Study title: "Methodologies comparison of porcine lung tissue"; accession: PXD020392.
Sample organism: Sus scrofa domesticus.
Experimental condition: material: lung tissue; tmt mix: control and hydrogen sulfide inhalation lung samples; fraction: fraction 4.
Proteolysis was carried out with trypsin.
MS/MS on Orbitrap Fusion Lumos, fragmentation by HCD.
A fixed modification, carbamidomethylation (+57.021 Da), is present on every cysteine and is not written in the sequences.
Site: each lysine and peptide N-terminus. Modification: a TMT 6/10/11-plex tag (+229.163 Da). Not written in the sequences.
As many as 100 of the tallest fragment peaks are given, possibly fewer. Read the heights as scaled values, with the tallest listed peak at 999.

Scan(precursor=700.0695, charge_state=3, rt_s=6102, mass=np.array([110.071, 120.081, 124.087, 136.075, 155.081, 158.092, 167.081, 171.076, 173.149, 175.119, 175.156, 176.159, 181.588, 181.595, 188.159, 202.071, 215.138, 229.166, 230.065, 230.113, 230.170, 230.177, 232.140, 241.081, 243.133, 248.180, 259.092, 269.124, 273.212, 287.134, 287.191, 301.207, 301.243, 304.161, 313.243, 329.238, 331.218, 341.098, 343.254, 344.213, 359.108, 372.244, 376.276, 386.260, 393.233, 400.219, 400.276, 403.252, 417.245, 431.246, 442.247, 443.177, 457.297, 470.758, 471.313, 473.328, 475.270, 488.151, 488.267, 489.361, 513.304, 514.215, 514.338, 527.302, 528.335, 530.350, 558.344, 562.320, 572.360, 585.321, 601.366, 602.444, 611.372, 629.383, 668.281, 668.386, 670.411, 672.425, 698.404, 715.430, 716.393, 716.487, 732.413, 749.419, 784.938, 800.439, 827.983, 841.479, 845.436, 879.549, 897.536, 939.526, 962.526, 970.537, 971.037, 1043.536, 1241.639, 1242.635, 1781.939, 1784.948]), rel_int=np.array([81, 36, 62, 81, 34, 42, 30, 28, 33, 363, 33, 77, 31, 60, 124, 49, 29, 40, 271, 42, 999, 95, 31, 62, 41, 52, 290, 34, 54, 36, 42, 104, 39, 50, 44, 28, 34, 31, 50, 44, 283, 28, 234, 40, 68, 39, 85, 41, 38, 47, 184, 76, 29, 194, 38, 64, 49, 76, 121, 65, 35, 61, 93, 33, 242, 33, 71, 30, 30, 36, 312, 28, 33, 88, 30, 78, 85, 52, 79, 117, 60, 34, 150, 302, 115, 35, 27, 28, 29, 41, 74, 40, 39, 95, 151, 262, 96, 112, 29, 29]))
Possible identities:
  GGSGPLKPTEDAILER | almost certain
Modifications: only the fixed ones
Formula: C86[13C]8H158N22[15N]2O29
Calculated mass: 2097.1836 Da
Error: +1.5 ppm
Matched intensity: 41%
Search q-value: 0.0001
Measured neutral mass: 2097.187 Da
Stretches of unproven order: P8-T9
Assigned peaks: y1-17 = 158.092, y1 = 175.119, intact tag = 230.170, y2-17 = 287.134, b1 = 287.191, y2 = 304.161, b2 = 344.213, y3-17 = 400.219, a3 = 403.252, y3 = 417.245, b3 = 431.246, int(PTED) = 443.177, b4 = 488.267, y4-17 = 513.304, int(PTEDA) = 514.215, b7^2 = 528.335, b5 = 585.321, y5 = 601.366, a6 = 670.411, b6 = 698.404, y6 = 716.393, b11^2 = 749.419, b12^2 = 784.938, b13^2 = 841.479, y7 = 845.436, y9 = 1043.536